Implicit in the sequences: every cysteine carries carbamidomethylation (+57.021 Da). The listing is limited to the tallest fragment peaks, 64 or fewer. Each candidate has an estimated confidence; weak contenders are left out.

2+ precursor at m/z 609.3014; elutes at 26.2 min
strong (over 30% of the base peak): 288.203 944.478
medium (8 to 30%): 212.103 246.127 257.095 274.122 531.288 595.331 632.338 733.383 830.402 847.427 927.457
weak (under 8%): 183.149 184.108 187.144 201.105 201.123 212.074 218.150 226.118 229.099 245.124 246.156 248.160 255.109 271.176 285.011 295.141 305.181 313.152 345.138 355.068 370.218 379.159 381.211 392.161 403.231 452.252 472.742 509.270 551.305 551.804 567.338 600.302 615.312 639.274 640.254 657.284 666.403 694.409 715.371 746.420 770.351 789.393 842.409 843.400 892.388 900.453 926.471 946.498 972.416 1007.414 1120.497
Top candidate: LCPNTTGADLR
Confidence in the match: very high, 99%
Mods: only the fixed ones
Monoisotopic mass: 1216.5870 Da
Mass error: +1.0 ppm
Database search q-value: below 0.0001
Protein's organism: Leishmania mexicana
Observed mass: 1216.588 Da
Order not fixed by the main ion series: L1-C2, G7-A8, L10-R11
Assignments: 944.478 is y9 | 288.203 is y2 | 733.383 is y7 | 847.427 is y8 | 632.338 is y6 | 531.288 is y5 | 212.103 is int(PN) | 274.122 is b2 | 246.127 is a2 | 830.402 is y8-NH3 | 927.457 is y9-NH3 | 313.152 is int(PNT) | 926.471 is y9-H2O | 184.108 is int(PN-CO) | 271.176 is y2-NH3 | 472.742 is y9++ | 403.231 is y3 | 295.141 is int(PNT-H2O) | 615.312 is y6-NH3 | 345.138 is int(TGAD) | 715.371 is y7-H2O

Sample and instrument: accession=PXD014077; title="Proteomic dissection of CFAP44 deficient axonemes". Sample: Leishmania mexicana MHOM/GT/2001/U1103. Promastigotes extracted with 1% octylglucoside, then 1M NaCl; flagellar skeletons purified by sucrose gradient centrifugation; FASP tryptic digestion; LC-MS/MS on Q Exactive; label-free quantitation (SINQ). Digestion was done with trypsin. Recorded with HCD fragmentation (instrument: Q Exactive).